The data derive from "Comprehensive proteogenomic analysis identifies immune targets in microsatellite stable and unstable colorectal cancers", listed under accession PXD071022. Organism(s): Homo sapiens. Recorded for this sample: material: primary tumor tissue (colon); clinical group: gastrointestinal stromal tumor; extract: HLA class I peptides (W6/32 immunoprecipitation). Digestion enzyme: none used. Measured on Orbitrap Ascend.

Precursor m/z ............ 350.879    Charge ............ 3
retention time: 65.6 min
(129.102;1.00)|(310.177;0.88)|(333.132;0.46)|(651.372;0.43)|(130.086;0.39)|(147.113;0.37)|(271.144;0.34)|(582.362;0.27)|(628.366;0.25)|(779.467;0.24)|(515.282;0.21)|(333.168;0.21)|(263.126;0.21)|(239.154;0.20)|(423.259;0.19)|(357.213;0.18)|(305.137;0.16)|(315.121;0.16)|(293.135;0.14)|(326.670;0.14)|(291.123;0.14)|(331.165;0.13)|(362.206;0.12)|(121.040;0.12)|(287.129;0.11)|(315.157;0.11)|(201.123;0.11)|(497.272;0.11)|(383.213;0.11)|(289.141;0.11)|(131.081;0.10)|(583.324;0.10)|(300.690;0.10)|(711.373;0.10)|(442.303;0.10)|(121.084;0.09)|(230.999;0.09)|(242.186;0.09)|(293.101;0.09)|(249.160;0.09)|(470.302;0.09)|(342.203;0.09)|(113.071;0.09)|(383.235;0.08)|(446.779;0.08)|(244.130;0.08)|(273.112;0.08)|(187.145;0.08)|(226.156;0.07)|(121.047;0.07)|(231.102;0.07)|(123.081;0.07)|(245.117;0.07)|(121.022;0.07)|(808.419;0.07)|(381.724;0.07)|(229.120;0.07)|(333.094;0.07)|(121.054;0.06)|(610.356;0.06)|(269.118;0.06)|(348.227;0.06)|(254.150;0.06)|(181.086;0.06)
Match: GTLKDLIYK
Chance of being right: 99%
Close rivals: -
Chemical formula: C49H83N11O14 | Explained intensity: 46% | Bonds covered: 7 of 8 | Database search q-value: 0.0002 | Protein's organism: Homo sapiens | Precursor neutral mass: 1049.615 Da
Labelled peaks:
ion	m/z
y1-18	129.102
y1-17	130.086
a2	131.081
y1	147.113
b3-18	254.150
y2	310.177
internal-DLI	342.203
internal-LKD	357.213
y6-17^2	381.724
y3	423.259
y7^2	446.779
b5-18	497.272
b5	515.282
b6-18	610.356
b6	628.366
y5	651.372
y6	779.467